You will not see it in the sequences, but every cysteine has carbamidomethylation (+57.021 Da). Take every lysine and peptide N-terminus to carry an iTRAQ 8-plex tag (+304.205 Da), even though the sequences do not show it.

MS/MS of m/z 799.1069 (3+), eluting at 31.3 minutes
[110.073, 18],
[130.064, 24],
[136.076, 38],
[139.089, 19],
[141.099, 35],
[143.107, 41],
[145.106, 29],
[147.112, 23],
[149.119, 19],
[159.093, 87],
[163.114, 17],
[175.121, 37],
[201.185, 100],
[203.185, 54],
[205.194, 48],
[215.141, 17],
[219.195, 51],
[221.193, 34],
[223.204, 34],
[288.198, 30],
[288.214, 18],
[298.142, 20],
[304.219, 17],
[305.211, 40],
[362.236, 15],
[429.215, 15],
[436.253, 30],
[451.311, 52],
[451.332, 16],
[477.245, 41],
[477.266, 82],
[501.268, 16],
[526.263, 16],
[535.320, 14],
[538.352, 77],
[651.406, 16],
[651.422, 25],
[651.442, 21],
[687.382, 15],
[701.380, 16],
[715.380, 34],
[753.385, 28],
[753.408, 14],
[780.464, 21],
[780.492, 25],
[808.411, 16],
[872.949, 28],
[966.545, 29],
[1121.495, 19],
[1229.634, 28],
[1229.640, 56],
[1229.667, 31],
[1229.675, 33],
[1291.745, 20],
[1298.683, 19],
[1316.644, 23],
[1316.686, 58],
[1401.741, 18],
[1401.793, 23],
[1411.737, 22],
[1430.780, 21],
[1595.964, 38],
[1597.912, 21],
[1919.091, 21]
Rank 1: GDARPAEIDSLWEISK
Chance of being right: 99%
Molecular formula: C92[13C]14H171N27[15N]2O33; Precursor mass error: -0.7 ppm; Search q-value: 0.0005; From protein: NADH dehydrogenase [ubiquinone] flavoprotein 1, mitochondrial (NDUFV1, A0ABI7YUI9); Protein positions: 402-417; Organism: Felis catus; Precursor neutral mass: 2394.299 Da; Order not shown by the fragments: A3-E7, I8-D9
Identified fragments:
159.093 Imm-W
477.266 b2
538.352 y2
1316.686 b10
1229.640 b9
451.311 y1
305.211 whole tag
715.380 b11^2
966.545 y5
872.949 b13^2
1411.737 b11-18
1919.091 y14
780.464 y4
651.442 y3
298.142 int. PAE
1298.683 b10-18
501.268 b7^2
808.411 b12^2
362.236 b1
429.215 int. LWE
687.382 b4-17
753.408 y10-18^2

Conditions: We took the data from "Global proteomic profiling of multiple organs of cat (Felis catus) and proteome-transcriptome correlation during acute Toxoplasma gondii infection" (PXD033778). The origin of the sample is Felis catus. Experimental condition: time: 7 days post-infection. Digestion of the proteins employed trypsin. For these measurements the instrument was TripleTOF 5600.